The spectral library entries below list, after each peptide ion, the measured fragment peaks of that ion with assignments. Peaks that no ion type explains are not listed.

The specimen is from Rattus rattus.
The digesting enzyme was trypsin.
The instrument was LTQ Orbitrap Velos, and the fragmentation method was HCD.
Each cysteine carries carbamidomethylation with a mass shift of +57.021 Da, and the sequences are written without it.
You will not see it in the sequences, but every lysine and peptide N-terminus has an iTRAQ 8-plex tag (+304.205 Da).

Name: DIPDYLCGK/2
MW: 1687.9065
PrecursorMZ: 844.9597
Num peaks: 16
133.04 2 imm. C(cam)
136.08 6 imm. Y
185.09 1 int PD-CO
213.09 10 int PD
305.21 3 whole tag
376.15 9 int PDY
420.24 100 b1
451.32 5 y1
489.23 2 int IPDY
505.33 6 a2
508.34 4 y2
533.32 10 b2
668.37 3 y3
745.40 7 b4
880.47 1 a5
908.46 2 b5
Confidence: 99%

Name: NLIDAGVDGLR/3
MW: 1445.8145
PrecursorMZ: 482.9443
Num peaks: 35
112.09 1 imm. R-NH3
129.10 5 int GV-CO
143.12 4 int GL-CO
157.10 2 int GV
158.09 7 y1-NH3
159.08 6 int DA-CO
171.11 2 int GL
175.12 18 y1
187.07 4 int DA
229.12 3 int ID
244.09 6 int DAG
271.18 3 y2-NH3
272.12 3 int GVD
286.14 1 int DGL
288.20 1 y2
305.21 2 whole tag
328.20 4 y3-NH3
343.16 2 int DAGV
345.22 41 y3
391.26 6 a1
419.25 100 b1
443.23 4 y4-NH3
460.25 9 y4
504.34 21 a2
532.34 36 b2
559.32 3 y5
599.31 1 y6-NH3
616.34 13 y6
645.42 2 b3
687.38 13 y7
760.45 6 b4
784.39 1 y8-H2O
785.39 2 y8-NH3
802.41 16 y8
888.51 2 b6
Confidence: 99%

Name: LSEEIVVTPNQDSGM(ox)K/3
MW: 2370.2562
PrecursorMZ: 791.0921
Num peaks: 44
201.12 9 int VT
212.10 16 int PN
243.11 3 int NQ
300.19 4 int VVT
305.21 6 whole tag
340.16 13 int PNQ
418.29 20 b1
441.21 3 int TPNQ
451.32 22 y1
455.19 14 int PNQD
484.24 5 y6-H2O(2+)
505.33 5 b2
550.27 4 y7(2+)
566.80 13 y8-CH4SO(2+)
589.79 7 y8-H2O(2+)
590.28 15 y8-NH3(2+)
591.37 7 y3-CH4SO
598.36 5 y2
598.80 63 y8(2+)
617.32 6 y9-CH4SO(2+)
634.37 10 b3
640.81 5 y9-NH3(2+)
649.32 18 y9(2+)
655.37 15 y3
678.41 11 y4-CH4SO
742.40 23 y4
763.41 74 b4
793.43 11 y5-CH4SO
848.50 6 a5
857.43 20 y5
876.50 100 b5
947.57 3 a6
968.46 5 y6-NH3
975.56 84 b6
985.49 8 y6
1035.54 3 y7-CH4SO
1074.63 38 b7
1099.53 5 y7
1132.58 13 y8-CH4SO
1157.67 12 b8-H2O
1175.68 16 b8
1179.56 4 y8-NH3
1196.59 23 y8
1297.64 5 y9
Confidence: 99%